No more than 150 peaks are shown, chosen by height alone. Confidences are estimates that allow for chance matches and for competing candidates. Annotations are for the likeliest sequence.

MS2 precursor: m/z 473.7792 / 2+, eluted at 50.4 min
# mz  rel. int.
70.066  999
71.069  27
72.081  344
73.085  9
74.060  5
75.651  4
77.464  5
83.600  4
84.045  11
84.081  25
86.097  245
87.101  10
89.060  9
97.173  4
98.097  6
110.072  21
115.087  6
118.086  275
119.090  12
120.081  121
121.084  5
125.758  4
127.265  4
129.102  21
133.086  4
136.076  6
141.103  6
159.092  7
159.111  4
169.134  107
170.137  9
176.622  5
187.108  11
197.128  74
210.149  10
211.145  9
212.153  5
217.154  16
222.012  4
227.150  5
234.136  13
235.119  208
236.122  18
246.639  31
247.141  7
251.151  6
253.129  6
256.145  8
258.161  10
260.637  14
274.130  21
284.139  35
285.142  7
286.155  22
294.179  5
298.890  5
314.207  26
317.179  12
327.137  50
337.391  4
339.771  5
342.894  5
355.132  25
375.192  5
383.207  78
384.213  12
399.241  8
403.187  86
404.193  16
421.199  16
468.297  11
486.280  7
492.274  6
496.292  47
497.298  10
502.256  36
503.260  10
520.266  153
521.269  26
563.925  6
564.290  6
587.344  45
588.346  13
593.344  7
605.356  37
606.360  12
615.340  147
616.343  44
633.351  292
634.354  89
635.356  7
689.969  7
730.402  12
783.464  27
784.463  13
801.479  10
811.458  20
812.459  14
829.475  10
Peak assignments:
118.086 y1
217.154 y2
314.207 y3
235.119 b2
421.199 b3
520.266 b4
260.637 b4(2+)
633.351 b5
317.179 b5(2+)
730.402 b6
829.475 b7
403.187 b3-H2O
502.256 b4-H2O
615.340 b5-H2O
811.458 b7-H2O
492.274 a4
605.356 a5
801.479 a7
169.134 internal-PV-CO
197.128 internal-PV
211.145 internal-LP
256.145 internal-PW-CO
258.161 internal-WV-CO
284.139 internal-PW
286.155 internal-WV
383.207 internal-PWV
399.241 internal-WVL
496.292 internal-PWVL
593.344 internal-PWVLP
70.066 P immonium
72.081 V immonium
86.097 L/I immonium
110.072 H immonium
159.092 W immonium
71.069 P immonium M+1
73.085 V immonium M+1
87.101 L/I immonium M+1
119.090 y1 M+1
170.137 internal-PV-CO M+1
236.122 b2 M+1
285.142 internal-PW M+1
384.213 internal-PWV M+1
404.193 b3-H2O M+1
497.298 internal-PWVL M+1
503.260 b4-H2O M+1
521.269 b4 M+1
606.360 a5 M+1
616.343 b5-H2O M+1
634.354 b5 M+1
635.356 b5 M+2
812.459 b7-H2O M+1
Best match: HPWVLPVV (secure)
PTMs: none | Chemical formula: C48H71N11O9 | Theoretical neutral mass: 945.5436 Da | Explained intensity: 86% | Backbone bonds with an ion: 6 of 7 | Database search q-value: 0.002 | Protein match: Aspartate aminotransferase, cytoplasmic (GOT1, P17174) | Position in protein: 47-54 | Observed mass: 945.544 Da | Order taken from the database: H1-P2

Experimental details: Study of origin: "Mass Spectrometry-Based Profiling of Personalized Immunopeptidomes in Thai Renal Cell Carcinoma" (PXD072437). The sample material stems from Homo sapiens. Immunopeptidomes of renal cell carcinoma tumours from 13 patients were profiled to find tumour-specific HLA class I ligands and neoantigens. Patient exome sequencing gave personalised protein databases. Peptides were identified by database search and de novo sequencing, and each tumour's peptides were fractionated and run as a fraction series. Conditions of this sample: material: kidney tumour tissue; clinical group: renal cell carcinoma; extract: HLA class I immunopeptides (W6/32 immunoprecipitation); fraction: 8. No protease was added before measurement. The spectra were recorded on Q Exactive HF.